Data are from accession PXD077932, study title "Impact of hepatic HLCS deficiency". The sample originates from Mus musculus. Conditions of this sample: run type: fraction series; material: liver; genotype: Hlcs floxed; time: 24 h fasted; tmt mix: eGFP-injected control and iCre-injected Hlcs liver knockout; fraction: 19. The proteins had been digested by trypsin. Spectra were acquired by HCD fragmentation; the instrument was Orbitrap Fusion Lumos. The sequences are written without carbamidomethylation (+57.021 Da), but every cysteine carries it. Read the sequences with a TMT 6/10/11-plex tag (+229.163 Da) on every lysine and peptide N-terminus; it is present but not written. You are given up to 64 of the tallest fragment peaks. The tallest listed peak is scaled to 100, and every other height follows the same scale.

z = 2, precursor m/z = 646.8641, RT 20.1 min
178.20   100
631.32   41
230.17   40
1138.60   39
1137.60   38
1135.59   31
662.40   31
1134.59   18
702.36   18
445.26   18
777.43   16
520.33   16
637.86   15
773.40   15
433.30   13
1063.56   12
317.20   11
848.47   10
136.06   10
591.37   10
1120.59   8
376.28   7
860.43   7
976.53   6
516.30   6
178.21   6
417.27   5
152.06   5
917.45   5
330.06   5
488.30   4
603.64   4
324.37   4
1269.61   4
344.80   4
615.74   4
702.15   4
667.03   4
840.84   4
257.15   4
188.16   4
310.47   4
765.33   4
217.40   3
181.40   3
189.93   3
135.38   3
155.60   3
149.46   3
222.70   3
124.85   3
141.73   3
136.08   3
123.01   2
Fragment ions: 376.28 (y1 +K); 433.30 (y2 +G); 520.33 (y3 +S); 591.37 (y4 +A); 848.47 (y7 +EAG); 976.53 (y8 +Q); 317.20 (b1 +S); 445.26 (b2 +Q); 702.36 (b5 +EAG); 773.40 (b6 +A); 860.43 (b7 +S); 917.45 (b8 +G); 417.27 (a2); 637.86 (parent-H2O++); 230.17 (tag ion)
Candidate peptides:
1. SQEAGASGK: toss-up, 40%
2. SQEGAASGK: long shot, 35%
3. SQAEGASGK: long shot, 20%
The order of two neighbouring residues is in doubt.
Neutral mass: 1291.714 Da